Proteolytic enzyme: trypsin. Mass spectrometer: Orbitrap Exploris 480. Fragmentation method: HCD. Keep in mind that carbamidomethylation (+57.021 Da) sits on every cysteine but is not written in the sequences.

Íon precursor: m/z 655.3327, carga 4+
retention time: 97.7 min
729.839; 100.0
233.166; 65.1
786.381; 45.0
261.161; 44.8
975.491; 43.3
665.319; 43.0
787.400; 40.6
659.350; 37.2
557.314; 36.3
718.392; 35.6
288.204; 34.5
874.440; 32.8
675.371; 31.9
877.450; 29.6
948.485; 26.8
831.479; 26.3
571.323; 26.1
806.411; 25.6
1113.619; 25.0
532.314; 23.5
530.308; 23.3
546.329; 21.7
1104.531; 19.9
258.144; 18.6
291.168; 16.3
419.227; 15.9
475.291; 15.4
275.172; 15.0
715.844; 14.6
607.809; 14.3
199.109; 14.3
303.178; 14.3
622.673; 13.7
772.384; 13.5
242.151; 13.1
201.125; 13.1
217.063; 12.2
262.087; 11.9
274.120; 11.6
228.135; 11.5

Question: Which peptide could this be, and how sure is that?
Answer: KYTHLHAEYADEIVAAMEASIQK
Assignment confidence: 99%

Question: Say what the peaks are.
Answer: b12 2+ (729.839) | b13 2+ (786.381) | b11 2+ (665.319) | y6 (675.371) | y8 (877.450) | y9 (948.485) | y7 (806.411) | y5 (546.329) | y2-NH3 (258.144) | y4 (475.291) | y2 (275.172) | b10 2+ (607.809) | int. VAA (242.151)
Probable co-eluting peptide: LFVGGLSWETSQENLQR, 3+, precursor 655.33. Ions: b2 (261.161) | y2 (303.178) | y4 (530.308) | y5 (659.350) | y7 (874.440) | y8 (975.491) | y9 (1104.531)